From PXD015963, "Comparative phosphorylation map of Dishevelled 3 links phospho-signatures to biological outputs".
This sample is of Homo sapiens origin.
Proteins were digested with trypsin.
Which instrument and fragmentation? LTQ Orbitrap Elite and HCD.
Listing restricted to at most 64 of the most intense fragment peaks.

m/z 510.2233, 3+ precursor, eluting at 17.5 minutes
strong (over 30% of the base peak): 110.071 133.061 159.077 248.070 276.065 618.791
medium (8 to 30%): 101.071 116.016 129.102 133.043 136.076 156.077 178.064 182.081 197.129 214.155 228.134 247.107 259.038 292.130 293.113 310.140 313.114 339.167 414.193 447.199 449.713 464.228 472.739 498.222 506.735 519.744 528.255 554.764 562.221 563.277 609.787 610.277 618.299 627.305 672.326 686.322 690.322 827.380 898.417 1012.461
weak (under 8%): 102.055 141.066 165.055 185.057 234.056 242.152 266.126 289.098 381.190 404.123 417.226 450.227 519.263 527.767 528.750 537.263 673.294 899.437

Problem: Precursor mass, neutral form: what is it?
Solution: 1527.648 Da; that is (m/z − 1.00728) times 3.

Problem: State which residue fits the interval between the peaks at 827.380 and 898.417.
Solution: Observed difference: 71.037. Matching residue: alanine (A). Residue mass: 71.037.

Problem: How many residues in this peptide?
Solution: It has 12 residues.

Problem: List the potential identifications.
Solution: DC[+57.0215]QLNAHKDHQY
How sure: confident, 99%

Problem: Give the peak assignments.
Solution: 101.071 imm Q, 110.071 imm H, 133.043 imm C(cam), 136.076 imm Y, 182.081 y1, 214.155 internal QL-CO, 228.134 internal LN, 242.152 internal QL, 248.070 a2, 266.126 internal HQ, 276.065 b2, 289.098 internal C[+57.0215]Q, 292.130 y2-H2O, 293.113 y2-NH3, 310.140 y2, 381.190 internal HKD, 404.123 b3, 414.193 y6²⁺, 447.199 y3, 449.713 y7²⁺, 498.222 y8-NH3²⁺, 506.735 y8²⁺, 554.764 y9-NH3²⁺, 562.221 y4, 563.277 y9²⁺, 618.299 y10-H2O²⁺, 618.791 y10-NH3²⁺, 627.305 y10²⁺, 673.294 y5-NH3, 690.322 y5, 827.380 y6, 898.417 y7, 1012.461 y8

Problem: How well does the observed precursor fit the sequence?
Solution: Referenced to the computed m/z of 510.2248, the error is -2.9 ppm.

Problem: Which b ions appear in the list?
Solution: b2 and b3.

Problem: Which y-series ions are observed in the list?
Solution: y1, y2, y3, y4, y5, y6, y7, y8, y9 and y10.

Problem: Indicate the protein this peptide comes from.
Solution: Transcription intermediary factor 1-beta (TRIM28, Q13263), residues 231 to 242.